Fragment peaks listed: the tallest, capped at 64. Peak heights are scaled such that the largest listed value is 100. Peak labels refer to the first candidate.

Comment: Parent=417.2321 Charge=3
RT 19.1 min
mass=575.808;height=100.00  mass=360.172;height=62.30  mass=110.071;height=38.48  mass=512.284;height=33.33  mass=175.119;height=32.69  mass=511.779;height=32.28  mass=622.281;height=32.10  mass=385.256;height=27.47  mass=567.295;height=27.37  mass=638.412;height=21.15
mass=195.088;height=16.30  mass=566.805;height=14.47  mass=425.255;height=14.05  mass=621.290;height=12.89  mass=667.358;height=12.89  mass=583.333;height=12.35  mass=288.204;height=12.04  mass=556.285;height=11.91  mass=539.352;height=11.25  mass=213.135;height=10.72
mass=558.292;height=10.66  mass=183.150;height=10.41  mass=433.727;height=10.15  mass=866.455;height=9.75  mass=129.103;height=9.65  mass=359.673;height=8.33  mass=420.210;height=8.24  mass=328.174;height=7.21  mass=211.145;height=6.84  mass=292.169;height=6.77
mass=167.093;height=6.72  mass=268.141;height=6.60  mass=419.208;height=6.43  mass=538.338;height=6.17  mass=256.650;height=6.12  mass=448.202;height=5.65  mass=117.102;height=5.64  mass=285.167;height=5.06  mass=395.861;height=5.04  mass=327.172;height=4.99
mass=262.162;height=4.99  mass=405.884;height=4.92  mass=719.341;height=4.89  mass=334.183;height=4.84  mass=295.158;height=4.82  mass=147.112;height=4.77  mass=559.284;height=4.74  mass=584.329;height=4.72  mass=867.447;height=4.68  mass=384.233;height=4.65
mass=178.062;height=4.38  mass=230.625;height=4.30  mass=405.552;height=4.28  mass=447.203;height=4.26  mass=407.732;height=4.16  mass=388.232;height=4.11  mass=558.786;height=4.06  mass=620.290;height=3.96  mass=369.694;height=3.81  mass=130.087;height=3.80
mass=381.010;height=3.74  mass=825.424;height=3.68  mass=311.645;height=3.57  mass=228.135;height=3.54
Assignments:
175.12  y1 +R
288.20  y2 +L
425.26  y3 +H
213.14  y3^2+
256.65  y4^2+ +S
583.33  y5 +A
292.17  y5^2+
866.46  y8 +PGE
433.73  y8^2+
511.78  y9^2+ +R
575.81  y10^2+ +Q
228.14  b2 +VQ
384.23  b3 +R
667.36  b6 +PGE
334.18  b6^2+
369.69  b7^2+ +A
825.42  b8 +S
566.81  y10-H2O^2+
567.30  y10-NH3^2+
285.17  int QR
110.07  Imm-H
512.28  y9^2+ iso1
Ranking:
1. VQRPGEASHLR - near certain, 99%
Precursor mass error: +4.6 ppm
Backbone bonds with an ion: 8 of 10
Species: Rattus norvegicus
Stretches of unproven order: P4-E6

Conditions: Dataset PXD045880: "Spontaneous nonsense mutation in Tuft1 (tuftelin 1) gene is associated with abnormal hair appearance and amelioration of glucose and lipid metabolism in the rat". The sample material stems from Rattus norvegicus. Cleavage enzyme: trypsin. Fragmentation: HCD; instrument: Orbitrap Exploris 480.